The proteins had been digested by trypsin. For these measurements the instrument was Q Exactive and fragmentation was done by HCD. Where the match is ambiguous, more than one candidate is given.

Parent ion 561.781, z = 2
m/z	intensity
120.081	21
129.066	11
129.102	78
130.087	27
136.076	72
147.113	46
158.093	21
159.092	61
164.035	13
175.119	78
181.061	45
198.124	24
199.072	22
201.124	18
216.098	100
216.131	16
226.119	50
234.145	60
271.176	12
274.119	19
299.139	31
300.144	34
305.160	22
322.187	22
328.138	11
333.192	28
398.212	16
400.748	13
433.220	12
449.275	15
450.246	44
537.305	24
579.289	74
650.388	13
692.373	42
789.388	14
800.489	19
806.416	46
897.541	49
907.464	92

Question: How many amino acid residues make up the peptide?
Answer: A total of 9 residues.

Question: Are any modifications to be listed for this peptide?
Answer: None to report.

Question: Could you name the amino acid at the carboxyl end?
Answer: R, that is, arginine.

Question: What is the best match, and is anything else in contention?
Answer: SQTNIEQFR (0.99)

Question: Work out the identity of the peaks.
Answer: b2 216.098; y7 907.464; y1 175.119; y4 579.289; y6 806.416; y3 450.246; y5 692.373; b3-H2O 299.139; y2 322.187; y2-NH3 305.160; b2-NH3 199.072; y1-NH3 158.093; Imm-F 120.081; y6-NH3 789.388; y3-NH3 433.220

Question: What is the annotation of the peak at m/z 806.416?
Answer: mz=806.416; ion=y6; description=the last 6 residues (NIEQFR), charge 1+

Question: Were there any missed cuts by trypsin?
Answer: No missed cleavages.